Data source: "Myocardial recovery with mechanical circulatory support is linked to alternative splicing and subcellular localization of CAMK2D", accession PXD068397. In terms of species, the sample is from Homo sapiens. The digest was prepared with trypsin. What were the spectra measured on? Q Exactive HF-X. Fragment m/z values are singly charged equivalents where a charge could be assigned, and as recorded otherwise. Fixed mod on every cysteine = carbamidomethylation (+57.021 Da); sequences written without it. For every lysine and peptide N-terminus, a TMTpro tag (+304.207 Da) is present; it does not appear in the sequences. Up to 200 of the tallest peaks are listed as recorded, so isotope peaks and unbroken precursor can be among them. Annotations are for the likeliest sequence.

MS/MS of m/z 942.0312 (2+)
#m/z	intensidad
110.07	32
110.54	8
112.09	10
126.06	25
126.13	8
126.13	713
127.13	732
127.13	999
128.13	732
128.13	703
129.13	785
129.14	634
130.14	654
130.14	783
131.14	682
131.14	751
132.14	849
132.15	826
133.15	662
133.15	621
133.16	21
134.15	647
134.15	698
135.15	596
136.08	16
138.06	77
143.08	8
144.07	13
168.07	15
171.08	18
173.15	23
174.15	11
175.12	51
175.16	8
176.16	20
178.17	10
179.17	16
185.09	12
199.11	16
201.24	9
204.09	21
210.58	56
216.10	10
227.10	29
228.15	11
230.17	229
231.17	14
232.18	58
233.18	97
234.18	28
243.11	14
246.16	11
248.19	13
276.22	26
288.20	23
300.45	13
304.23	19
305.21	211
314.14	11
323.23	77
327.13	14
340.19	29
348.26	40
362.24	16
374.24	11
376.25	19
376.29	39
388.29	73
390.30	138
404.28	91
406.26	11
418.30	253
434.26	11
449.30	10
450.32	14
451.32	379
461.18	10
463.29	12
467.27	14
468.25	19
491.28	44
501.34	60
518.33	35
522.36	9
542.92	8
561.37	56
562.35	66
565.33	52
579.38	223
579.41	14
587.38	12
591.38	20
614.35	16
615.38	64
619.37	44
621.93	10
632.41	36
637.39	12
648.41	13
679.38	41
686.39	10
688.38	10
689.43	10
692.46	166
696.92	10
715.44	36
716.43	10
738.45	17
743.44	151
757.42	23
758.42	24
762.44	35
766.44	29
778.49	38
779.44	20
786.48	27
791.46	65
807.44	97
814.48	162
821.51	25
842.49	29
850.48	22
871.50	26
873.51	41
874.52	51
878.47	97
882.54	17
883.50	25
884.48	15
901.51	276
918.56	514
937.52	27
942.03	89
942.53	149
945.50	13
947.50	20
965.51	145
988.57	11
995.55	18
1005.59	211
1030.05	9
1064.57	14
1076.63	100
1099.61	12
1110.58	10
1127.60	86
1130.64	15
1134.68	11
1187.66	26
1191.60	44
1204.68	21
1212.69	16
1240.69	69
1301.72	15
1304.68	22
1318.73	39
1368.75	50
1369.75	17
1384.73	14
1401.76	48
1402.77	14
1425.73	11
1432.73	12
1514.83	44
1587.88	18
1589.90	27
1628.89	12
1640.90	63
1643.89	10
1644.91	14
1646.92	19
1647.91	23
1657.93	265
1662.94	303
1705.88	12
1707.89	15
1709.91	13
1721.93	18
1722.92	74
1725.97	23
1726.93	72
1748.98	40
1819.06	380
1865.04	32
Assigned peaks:
mz,ion
126.13,reporter
126.13,reporter
127.13,reporter
127.13,reporter
128.13,reporter
128.13,reporter
129.13,reporter
129.14,reporter
130.14,reporter
130.14,reporter
131.14,reporter
131.14,reporter
132.14,reporter
132.15,reporter
133.15,reporter
133.15,reporter
133.16,reporter
134.15,reporter
134.15,reporter
135.15,reporter
305.21,cleaved tag
314.14,SPE internal
340.19,PEI internal
390.30,a1
418.30,b1
451.32,y1
461.18,M[+15.9949]NQA internal
468.25,PEIQ internal
501.34,b2-CH4SO
561.37,y2-H2O
562.35,y2-NH3
565.33,b2
579.38,y2
615.38,b3-CH4SO
679.38,b3
692.46,y3
743.44,b4-CH4SO
779.44,a4
807.44,b4
814.48,b5-CH4SO
821.51,y4
850.48,a5
878.47,b5
901.51,b6-CH4SO
918.56,y5
937.52,a6
942.03,parent^2
942.53,parent^2+i
947.50,b6-H2O
965.51,b6
988.57,y6-NH3
1005.59,y6
1076.63,y7
1127.60,b8-CH4SO
1187.66,y8-NH3
1191.60,b8
1204.68,y8
1240.69,b9-CH4SO
1304.68,b9
1318.73,y9
1368.75,b10-CH4SO
1369.75,b10-CH4SO+i
1401.76,y10-CH4SO
1402.77,y10-CH4SO+i
Match: LM[+15.9949]NQASPEIQK
Assignment confidence: 0.99
Also possible: none
Calculated monoisotopic mass: 1882.0479 Da
Share of listed intensity explained: 81%
Bond coverage: 10 of 10
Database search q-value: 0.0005
Protein match: Xin actin-binding repeat-containing protein 2 (XIRP2, A4UGR9)
Measured neutral mass: 1882.048 Da
Residues the ladder does not order: none